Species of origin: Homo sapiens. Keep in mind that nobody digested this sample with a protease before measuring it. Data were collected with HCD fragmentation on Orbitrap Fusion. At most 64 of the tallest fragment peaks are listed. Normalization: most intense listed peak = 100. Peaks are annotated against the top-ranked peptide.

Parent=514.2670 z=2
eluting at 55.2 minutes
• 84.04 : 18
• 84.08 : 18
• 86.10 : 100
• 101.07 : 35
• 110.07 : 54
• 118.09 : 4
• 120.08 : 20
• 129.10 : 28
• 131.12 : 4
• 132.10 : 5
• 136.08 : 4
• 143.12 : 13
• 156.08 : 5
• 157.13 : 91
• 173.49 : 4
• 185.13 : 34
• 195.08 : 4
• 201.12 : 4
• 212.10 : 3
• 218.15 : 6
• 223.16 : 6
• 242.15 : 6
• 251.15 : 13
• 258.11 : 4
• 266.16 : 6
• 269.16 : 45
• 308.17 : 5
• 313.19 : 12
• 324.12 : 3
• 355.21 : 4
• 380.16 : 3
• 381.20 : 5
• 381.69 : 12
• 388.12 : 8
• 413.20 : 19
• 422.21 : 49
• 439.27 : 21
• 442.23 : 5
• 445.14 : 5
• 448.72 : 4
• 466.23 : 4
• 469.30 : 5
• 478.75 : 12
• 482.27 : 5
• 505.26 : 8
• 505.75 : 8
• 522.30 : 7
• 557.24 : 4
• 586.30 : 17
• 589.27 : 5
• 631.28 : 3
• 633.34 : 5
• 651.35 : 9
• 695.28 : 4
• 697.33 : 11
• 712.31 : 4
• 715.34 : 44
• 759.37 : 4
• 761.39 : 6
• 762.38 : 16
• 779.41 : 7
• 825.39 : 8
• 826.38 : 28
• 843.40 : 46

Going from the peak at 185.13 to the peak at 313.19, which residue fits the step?
It works out to 128.06, which fits glutamine (Q) (residue mass 128.06).

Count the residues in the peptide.
Residues: 9.

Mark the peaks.
y(1) = 132.10; y(2) = 269.16; y(4) = 439.27; y(5) = 586.30; y(6) = 715.34; y(7) = 843.40; y(7)^2 = 422.21; y(8)^2 = 478.75; b(2) = 185.13; b(3) = 313.19; b(4) = 442.23; b(5) = 589.27; b(7) = 759.37; b(8)^2 = 448.72; y(2)-H2O = 251.15; y(5)-CH4SO = 522.30; y(6)-CH4SO = 651.35; y(6)-H2O = 697.33; y(7)-CH4SO = 779.41; y(7)-H2O = 825.39; y(7)-NH3 = 826.38; y(7)-H2O^2 = 413.20; a(2) = 157.13; precursor-CH4SO^2 = 482.27; precursor-H2O^2 = 505.26; precursor-NH3^2 = 505.75; internal LQ = 242.15; internal QE = 258.11; internal GLH = 308.17; imm. E-H2O = 84.04; imm. L/I = 86.10; imm. Q = 101.07; imm. H = 110.07

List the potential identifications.
ALQEM[Oxidation]GLHL (very high)

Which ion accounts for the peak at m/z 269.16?
The peak at m/z 269.16 is assigned to y(2), which represents the last 2 residues (HL), charge 1+.